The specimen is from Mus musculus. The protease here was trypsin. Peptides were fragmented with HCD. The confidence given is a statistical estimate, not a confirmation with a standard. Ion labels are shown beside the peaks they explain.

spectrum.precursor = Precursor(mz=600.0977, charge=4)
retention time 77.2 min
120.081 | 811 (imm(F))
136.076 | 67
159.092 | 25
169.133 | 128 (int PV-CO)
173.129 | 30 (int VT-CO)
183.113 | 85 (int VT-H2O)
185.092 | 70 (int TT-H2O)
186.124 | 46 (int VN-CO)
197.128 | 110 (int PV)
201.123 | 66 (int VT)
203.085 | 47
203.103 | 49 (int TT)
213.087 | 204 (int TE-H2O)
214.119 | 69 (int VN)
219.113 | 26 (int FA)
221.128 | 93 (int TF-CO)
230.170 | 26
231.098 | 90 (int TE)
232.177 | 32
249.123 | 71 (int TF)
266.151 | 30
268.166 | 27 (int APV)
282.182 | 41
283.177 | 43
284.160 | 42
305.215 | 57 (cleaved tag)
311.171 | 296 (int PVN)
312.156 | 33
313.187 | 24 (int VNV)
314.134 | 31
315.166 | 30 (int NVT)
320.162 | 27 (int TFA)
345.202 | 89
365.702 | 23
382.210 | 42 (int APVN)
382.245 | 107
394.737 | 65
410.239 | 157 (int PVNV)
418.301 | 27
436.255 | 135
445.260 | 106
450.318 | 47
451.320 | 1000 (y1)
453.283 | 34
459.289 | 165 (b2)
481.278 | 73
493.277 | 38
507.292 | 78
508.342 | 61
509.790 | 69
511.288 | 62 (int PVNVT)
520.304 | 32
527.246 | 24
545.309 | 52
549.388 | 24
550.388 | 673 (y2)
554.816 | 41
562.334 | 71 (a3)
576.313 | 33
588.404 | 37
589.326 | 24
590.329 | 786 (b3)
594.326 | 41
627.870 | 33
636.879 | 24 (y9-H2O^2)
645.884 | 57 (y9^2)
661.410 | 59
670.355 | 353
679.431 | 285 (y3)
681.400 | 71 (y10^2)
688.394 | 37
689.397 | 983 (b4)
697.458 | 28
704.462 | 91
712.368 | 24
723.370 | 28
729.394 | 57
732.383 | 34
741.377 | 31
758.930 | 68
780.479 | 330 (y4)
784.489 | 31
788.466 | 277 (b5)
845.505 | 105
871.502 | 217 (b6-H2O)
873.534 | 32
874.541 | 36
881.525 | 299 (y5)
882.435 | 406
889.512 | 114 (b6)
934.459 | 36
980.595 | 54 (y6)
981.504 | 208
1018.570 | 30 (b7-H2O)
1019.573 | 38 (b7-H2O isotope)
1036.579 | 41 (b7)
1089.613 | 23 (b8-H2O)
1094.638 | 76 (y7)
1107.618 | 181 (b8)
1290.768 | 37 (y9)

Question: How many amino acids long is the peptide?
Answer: A total of 17 residues.

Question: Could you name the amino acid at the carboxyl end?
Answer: K (lysine).

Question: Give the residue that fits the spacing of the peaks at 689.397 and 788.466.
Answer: The step is 99.069; valine (V) has residue mass 99.068 and matches it.

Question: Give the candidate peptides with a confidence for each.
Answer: (tmtpro)-PGMVVTFAPVNVTTEVK(tmtpro)
ID confidence: secure, 99%

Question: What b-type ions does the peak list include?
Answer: b2, b3, b4, b5, b6, b7 and b8.

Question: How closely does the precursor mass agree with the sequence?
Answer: Theory gives m/z 600.0981; the error is then -0.7 ppm.

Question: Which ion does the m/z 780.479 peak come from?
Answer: The peak at m/z 780.479 is assigned to y4, which represents the last 4 residues (TEVK), charge 1+.